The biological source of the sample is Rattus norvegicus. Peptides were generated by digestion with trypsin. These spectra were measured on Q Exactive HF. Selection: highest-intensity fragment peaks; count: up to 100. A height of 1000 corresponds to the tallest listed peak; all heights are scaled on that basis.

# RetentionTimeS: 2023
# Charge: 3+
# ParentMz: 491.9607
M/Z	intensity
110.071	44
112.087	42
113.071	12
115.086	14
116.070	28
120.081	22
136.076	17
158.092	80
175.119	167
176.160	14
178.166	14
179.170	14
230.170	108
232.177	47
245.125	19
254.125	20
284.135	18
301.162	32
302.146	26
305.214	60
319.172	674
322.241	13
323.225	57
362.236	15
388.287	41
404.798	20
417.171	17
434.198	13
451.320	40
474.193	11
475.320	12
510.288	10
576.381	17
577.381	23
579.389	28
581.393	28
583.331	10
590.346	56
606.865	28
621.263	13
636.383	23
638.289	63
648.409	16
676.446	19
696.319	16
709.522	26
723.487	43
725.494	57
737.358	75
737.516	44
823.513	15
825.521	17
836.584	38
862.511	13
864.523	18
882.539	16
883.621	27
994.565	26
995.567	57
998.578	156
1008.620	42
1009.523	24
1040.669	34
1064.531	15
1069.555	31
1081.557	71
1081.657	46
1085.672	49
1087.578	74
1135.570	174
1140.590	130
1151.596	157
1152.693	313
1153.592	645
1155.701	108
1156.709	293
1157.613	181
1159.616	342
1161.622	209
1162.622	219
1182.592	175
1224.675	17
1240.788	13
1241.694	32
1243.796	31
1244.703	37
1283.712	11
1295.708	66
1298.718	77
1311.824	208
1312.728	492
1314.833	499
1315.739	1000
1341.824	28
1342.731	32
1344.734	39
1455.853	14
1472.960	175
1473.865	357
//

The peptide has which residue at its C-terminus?
Residue: arginine (R).

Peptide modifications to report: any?
Yes, modified as follows: a TMTpro tag on the N-terminus and a TMTpro tag on K1.

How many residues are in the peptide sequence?
Number of residues: 8.

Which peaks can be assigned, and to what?
ion	m/z
immonium R-NH3	112.087
immonium F	120.081
y1-NH3	158.092
y1	175.119
y2-NH3	245.125
y3-H2O	301.162
y3-NH3	302.146
intact tag	305.214
y3	319.172
y4-NH3	417.171
y4	434.198
y5-NH3	474.193
b6(2+)	606.865
y6-NH3	621.263
y6	638.289
a1	709.522
y7	737.358
b1	737.516
b2	836.584
b4	1040.669
b5	1155.701
precursor	1473.865

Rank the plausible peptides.
1) [TMTpro]-K[TMTpro]VFGDGSR [99%]

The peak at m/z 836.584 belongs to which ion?
The identity of the m/z 836.584 peak is b2: the first 2 residues (KV), charge 1+.

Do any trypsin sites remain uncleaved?
1, C-terminal to K1.

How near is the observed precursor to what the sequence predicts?
Since the calculated m/z is 491.9605, the error works out to +0.4 ppm.

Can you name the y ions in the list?
y1, y3, y4, y6 and y7.